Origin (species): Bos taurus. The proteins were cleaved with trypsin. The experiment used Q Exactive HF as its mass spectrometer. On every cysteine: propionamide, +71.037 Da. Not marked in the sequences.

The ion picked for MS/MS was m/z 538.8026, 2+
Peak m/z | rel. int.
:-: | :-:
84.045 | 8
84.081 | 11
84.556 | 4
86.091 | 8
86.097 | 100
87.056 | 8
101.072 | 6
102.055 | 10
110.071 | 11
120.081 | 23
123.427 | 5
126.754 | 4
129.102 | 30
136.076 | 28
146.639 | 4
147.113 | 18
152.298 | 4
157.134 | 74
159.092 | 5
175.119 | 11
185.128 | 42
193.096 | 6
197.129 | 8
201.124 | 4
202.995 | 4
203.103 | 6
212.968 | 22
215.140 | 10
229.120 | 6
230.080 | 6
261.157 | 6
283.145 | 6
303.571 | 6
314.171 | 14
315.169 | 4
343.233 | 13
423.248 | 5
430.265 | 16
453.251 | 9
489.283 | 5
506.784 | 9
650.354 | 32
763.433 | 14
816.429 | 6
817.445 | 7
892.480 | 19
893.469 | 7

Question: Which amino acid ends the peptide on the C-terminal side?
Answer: Lysine, i.e. K.

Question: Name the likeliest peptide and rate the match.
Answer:
* AIELGYSPVK: 99%

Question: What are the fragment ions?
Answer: y_1 = 147.113 | y_3 = 343.233 | y_4 = 430.265 | y_6 = 650.354 | y_7 = 763.433 | y_8 = 892.480 | b_2 = 185.128 | b_3 = 314.171 | y_1-H2O = 129.102 | a_2 = 157.134 | internal PV = 197.129 | E-H2O immonium = 84.045 | K-NH3 immonium = 84.081 | L/I immonium = 86.097 | E immonium = 102.055 | Y immonium = 136.076